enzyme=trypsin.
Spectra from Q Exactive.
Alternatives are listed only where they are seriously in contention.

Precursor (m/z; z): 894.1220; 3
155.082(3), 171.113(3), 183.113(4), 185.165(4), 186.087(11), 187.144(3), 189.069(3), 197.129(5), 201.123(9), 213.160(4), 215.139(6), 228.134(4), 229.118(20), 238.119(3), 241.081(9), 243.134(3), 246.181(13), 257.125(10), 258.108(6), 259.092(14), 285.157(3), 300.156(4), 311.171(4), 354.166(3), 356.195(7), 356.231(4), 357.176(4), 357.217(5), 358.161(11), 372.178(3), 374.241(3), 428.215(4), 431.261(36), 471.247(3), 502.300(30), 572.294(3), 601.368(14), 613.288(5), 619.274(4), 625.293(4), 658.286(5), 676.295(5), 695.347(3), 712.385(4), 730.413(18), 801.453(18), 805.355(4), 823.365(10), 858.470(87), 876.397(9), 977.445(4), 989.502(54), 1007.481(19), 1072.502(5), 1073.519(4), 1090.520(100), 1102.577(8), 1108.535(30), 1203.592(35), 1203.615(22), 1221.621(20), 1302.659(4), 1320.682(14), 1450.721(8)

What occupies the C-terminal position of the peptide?
Residue: lysine (K).

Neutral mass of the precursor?
Neutral mass = 3 × (m/z − 1.00728) = 2679.344 Da.

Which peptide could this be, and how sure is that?
GPGTSFEFALTIVEELMGAEVAGQVK (confidence 99%)

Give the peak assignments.
mz,ion
1090.520,b11-H2O+
858.470,y9+
989.502,y10+
431.261,y4+
1108.535,b11+
502.300,y5+
1203.615,b12-H2O+
229.118,int(VE)
1221.621,b12+
1007.481,b10+
730.413,y7+
801.453,y8+
259.092,int(EE)
1320.682,b13+
601.368,y6+
246.181,y2+
186.087,int(GQ)
358.161,int(VEE)
257.125,int(AGQ)
823.365,b8+
241.081,int(EE-H2O)
876.397,b9-H2O+
201.123,int(VE-CO)
1102.577,y11+
356.195,int(VAGQ)
258.108,int(GAE)
215.139,int(LT)
658.286,b7-H2O+
197.129,int(LT-H2O)
357.217,y3-NH3+
676.295,b7+
228.134,int(QV)
185.165,int(IV-CO)
805.355,b8-H2O+
1302.659,b13-H2O+
357.176,int(GAEV)
213.160,int(IV)
619.274,int(PGTSFE)
356.231,y3-H2O+
300.156,int(AEV)
374.241,y3+
187.144,int(LT-CO)
471.247,int(IVEE)
354.166,int(EEL-H2O)
243.134,int(EL)
372.178,int(EEL)
189.069,int(MG)
155.082,b2+
285.157,int(GQV)
171.113,int(VA)